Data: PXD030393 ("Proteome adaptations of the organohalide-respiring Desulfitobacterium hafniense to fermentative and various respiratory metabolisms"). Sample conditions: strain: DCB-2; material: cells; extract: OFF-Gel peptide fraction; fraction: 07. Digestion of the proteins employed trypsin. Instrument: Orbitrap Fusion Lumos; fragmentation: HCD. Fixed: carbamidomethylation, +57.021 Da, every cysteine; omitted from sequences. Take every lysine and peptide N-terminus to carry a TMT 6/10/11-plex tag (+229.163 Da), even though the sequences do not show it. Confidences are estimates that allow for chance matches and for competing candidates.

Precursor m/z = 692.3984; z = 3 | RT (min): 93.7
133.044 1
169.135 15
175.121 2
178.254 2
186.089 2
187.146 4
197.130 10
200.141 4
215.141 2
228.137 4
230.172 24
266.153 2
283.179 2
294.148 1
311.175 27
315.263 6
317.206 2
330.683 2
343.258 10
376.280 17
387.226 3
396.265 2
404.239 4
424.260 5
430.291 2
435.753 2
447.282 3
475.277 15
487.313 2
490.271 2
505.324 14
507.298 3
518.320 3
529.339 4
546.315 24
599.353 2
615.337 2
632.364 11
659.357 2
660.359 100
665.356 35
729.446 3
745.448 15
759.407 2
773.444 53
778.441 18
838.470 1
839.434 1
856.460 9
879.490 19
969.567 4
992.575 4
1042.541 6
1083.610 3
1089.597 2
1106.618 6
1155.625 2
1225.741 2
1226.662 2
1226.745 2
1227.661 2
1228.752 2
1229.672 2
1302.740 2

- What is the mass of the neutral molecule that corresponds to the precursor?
  2074.173 Da. Working: subtract the proton mass 1.00728 from the m/z, then multiply by 3.

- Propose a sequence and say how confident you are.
  SSAANIPVNLTLCEK
Reliability: high

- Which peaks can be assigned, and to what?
  immonium C(cam) at 133.044; internal PV-CO at 169.135; internal AN at 186.089; internal LT-CO at 187.146; internal PV at 197.130; internal NI-CO at 200.141; internal LT at 215.141; internal NI at 228.137; tag ion at 230.172; internal PVN at 311.175; b1 at 317.206; y1 at 376.280; b2 at 404.239; internal NIPV at 424.260; a3 at 447.282; b3 at 475.277; y2-H2O at 487.313; y2 at 505.324; a4 at 518.320; b4 at 546.315; a5 at 632.364; b5 at 660.359; y3 at 665.356; a6 at 745.448; b6 at 773.444; y4 at 778.441; y5 at 879.490; b8 at 969.567; y6 at 992.575; b9 at 1083.610; y7-NH3 at 1089.597; y7 at 1106.618; y9 at 1302.740

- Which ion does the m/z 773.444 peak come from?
  m/z 773.444 is labelled b6, which refers to the first 6 residues (SSAANI), charge 1+.